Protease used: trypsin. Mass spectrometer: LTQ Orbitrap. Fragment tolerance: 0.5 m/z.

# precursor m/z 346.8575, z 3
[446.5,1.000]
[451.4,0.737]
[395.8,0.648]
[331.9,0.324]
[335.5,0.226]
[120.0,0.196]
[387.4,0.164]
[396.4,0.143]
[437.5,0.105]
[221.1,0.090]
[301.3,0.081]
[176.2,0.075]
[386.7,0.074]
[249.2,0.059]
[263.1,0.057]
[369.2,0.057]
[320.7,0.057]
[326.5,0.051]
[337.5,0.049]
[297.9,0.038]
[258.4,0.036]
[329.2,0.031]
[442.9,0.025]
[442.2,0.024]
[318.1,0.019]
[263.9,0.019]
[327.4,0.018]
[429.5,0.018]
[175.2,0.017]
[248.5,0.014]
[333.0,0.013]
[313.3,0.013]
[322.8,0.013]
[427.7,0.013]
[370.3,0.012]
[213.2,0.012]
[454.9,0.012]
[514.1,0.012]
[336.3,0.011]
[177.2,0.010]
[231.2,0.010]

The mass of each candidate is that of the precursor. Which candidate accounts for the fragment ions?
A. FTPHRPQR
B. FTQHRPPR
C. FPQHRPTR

B, i.e. FTQHRPPR. Matched b and y ions by option: 5 for A, 9 for B and 2 for C.

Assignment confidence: 0.99
Peak labels: 120.0 -> immonium F, 221.1 -> a2+, 249.2 -> b2+, 263.1 -> y4++, 331.9 -> y5++, 335.5 -> b5++, 369.2 -> y3+, 370.3 -> y3+ iso1, 387.4 -> y6-NH3++, 395.8 -> y6++, 437.5 -> y7-H2O++, 446.5 -> y7++